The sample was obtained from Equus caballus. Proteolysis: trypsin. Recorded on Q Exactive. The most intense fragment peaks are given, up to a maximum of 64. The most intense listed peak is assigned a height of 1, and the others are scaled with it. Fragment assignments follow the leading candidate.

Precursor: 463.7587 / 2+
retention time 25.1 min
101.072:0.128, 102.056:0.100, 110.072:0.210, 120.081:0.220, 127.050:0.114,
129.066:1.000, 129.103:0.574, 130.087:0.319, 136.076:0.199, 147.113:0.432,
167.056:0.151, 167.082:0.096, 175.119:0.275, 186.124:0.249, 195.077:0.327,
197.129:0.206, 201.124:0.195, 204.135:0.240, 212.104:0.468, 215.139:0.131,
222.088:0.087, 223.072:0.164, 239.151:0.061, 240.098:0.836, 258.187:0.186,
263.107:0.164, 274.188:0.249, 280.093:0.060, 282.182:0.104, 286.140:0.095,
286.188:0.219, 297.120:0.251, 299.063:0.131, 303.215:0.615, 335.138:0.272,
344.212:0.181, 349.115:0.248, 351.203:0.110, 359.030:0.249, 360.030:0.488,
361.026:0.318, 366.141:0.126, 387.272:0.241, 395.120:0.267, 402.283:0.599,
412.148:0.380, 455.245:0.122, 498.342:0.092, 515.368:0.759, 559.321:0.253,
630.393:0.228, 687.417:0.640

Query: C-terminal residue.
Lysine, written K.

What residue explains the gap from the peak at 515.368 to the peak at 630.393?
The difference is 115.025, which corresponds to aspartate (D), residue mass 115.027.

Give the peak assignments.
147.113  y1 +K
303.215  y2 +R
402.283  y3 +V
515.368  y4 +L
258.187  y4²⁺
630.393  y5 +D
687.417  y6 +G
344.212  y6²⁺
240.098  b2 +[Gln->pyro-Glu]-QQ
297.120  b3 +G
412.148  b4 +D
129.103  y1-H2O
130.087  y1-NH3
286.188  y2-NH3
498.342  y4-NH3
222.088  b2-H2O
223.072  b2-NH3
280.093  b3-NH3
395.120  b4-NH3
212.104  a2
455.245  parent-NH3²⁺
286.140  int(GDL)
101.072  immonium Q

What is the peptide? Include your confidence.
1. [Gln->pyro-Glu]-QQGDLVRK | 0.99